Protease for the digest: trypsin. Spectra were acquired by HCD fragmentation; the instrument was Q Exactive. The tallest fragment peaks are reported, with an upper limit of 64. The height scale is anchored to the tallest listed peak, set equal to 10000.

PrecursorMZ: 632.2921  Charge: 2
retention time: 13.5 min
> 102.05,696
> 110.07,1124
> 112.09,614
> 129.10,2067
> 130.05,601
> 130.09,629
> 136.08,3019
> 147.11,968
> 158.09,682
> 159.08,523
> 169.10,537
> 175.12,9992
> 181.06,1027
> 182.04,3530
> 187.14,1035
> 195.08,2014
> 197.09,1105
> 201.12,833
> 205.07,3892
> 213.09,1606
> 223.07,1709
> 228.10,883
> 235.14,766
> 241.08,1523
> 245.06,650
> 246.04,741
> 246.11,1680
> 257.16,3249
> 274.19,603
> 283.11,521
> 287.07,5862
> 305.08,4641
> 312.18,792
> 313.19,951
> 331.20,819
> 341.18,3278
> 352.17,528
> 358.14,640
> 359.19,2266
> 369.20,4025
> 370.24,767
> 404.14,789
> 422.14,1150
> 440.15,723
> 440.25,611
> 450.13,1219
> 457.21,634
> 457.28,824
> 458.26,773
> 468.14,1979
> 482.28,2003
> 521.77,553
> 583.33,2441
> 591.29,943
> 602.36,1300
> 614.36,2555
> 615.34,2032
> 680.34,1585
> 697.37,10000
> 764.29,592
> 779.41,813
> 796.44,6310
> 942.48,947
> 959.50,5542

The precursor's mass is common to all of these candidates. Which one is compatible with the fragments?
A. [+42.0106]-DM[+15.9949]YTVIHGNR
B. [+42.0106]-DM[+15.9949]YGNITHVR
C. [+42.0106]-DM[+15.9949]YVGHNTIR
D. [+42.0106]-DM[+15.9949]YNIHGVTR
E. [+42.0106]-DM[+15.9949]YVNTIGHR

Choice E ([+42.0106]-DM[+15.9949]YVNTIGHR). Matched b and y ions: 5 for A, 6 for B, 6 for C, 5 for D and 10 for E.

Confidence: 0.85
Matched peaks: 110.07 = Imm-H | 112.09 = Imm-R-NH3 | 130.05 = a1 | 136.08 = Imm-Y | 158.09 = y1-NH3 | 175.12 = y1 | 241.08 = b2-CH4SO | 287.07 = b2-H2O | 305.08 = b2 | 312.18 = y2 | 352.17 = y3-NH3 | 369.20 = y3 | 404.14 = b3-CH4SO | 440.15 = a3 | 450.13 = b3-H2O | 468.14 = b3 | 482.28 = y4 | 583.33 = y5 | 680.34 = y6-NH3 | 697.37 = y6 | 764.29 = b6-H2O | 779.41 = y7-NH3 | 796.44 = y7 | 942.48 = y8-NH3 | 959.50 = y8